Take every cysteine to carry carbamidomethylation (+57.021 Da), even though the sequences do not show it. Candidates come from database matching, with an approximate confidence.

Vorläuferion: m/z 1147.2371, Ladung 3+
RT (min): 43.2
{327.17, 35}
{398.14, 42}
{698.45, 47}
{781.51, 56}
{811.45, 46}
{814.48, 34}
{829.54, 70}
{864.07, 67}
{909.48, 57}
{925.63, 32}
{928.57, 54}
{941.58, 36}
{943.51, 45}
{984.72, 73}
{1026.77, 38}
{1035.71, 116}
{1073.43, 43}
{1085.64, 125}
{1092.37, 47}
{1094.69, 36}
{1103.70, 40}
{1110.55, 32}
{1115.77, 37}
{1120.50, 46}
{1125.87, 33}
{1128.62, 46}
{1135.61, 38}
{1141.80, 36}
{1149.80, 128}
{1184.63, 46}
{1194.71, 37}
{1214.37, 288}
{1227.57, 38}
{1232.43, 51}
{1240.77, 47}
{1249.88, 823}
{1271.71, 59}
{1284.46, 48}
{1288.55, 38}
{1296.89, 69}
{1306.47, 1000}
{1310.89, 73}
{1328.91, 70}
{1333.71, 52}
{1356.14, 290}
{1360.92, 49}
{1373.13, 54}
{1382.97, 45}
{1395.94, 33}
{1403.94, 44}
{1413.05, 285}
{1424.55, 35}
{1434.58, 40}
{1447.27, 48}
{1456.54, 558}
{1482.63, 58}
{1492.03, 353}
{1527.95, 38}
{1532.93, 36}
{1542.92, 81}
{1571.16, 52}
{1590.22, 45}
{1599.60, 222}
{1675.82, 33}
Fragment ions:
- y8, 984.72
- y9, 1085.64
- y15++, 864.07
- y16++, 928.57
- y18++, 1035.71
- y20++, 1149.80
- y21++, 1214.37
- y22++, 1249.88
- y23++, 1306.47
- y24++, 1356.14
- y25++, 1413.05
- y26++, 1456.54
- y27++, 1492.03
- y30++, 1599.60
- b9, 829.54
- b9-H2O, 811.45
- b10-NH3, 925.63
Top candidate: IEGGTASNVIAEEVTIEAEVRGETTALMEYTR (prob. 0.99)
Monoisotopic mass: 3438.6824 Da | Error: +2.0 ppm | Bonds covered: 14 of 31 | Order not shown by the fragments: I1-E2, G3-T5, E13-V14, T15-I16, A18-E23, T25-R32

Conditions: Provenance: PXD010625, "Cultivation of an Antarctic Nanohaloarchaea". Experimental condition: run type: fraction series; organism: Candidatus Nanohaloarchaeum antarcticus with Halorubrum lacusprofundi (enrichment co-culture); material: cells (whole cell protein extract); extract: SDS-PAGE gel slice, in-gel trypsin digest; fraction: gel slice below 52 kDa. Proteins were subjected to digestion with trypsin. For these measurements the instrument was Orbitrap Fusion Lumos. Low-resolution MS/MS; allow 0.5 m/z on fragment masses.